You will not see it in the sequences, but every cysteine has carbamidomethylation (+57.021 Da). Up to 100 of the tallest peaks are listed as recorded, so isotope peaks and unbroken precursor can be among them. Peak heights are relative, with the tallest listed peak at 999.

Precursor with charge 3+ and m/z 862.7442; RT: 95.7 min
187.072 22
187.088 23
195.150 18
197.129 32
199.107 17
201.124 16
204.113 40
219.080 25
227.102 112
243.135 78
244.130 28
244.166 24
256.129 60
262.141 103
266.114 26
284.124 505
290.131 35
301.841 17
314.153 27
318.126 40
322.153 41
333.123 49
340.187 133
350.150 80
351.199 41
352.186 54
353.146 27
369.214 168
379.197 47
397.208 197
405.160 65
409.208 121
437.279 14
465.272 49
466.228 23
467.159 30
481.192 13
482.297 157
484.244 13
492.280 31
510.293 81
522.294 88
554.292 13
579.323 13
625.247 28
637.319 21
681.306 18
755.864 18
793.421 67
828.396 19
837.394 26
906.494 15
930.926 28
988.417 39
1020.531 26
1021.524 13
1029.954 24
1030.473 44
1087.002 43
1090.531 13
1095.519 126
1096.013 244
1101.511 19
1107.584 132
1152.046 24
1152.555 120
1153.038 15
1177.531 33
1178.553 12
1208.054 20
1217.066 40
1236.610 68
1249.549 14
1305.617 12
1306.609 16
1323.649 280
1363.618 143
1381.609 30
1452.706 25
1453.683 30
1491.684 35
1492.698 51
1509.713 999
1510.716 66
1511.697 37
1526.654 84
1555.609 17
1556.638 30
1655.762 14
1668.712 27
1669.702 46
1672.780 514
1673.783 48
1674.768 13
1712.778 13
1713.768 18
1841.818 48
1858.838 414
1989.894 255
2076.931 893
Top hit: GPELLSM(+15.99)WFGESESNIRDIFDK
Match confidence: 99%
Next best: none
Monoisotopic mass: 2585.2108 Da
Precursor mass error: -0.0 ppm
Bond coverage: 16 of 21
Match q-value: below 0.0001
From protein: CDC48 protein (SMACR_00109, A0A8S8ZNS3)
Protein positions: 565-586
Measured neutral mass: 2585.211 Da
Explained peaks:
y2 262.141
y3 409.208
y4 522.294
y5 637.319
y6 793.421
y7 906.494
y8 1020.531
y9 1107.584
y9++ 554.292
y10 1236.610
y11 1323.649
y12 1452.706
y13 1509.713
y16 1989.894
y17 2076.931
y18++ 1095.519
y19++ 1152.046
b3 284.124
b4 397.208
b5 510.293
y2-H2O 244.130
y9-NH3 1090.531
y11-H2O 1305.617
y11-NH3 1306.609
y13-H2O 1491.684
y13-NH3 1492.698
y17-H2O++ 1029.954
y17-NH3++ 1030.473
y18-NH3++ 1087.002
y20-NH3++ 1208.054
b3-H2O 266.114
b4-H2O 379.197
b5-H2O 492.280
b6-H2O 579.323
a3 256.129
a4 369.214
a5 482.297
int GE 187.072
int PE-CO 199.107
int LS 201.124
int PE 227.102
int EL 243.135
int PEL 340.187
int M(+15.99)WF 481.192
y18++ iso1 1096.013
y13 iso1 1510.716

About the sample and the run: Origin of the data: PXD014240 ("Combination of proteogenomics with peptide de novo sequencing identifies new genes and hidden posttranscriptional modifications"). Organism of origin: Sordaria macrospora. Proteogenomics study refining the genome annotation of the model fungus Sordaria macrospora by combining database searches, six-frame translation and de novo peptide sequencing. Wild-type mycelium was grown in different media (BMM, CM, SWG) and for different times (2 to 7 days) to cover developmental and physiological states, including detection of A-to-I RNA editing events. Sample conditions: strain: R19027 (wild type); genotype: wild type; genome: PRJNA391581; material: mycelium; time: 7 days; medium: BMM liquid medium; method: trypsin digestion, pH 8. Proteins were cut into peptides with trypsin.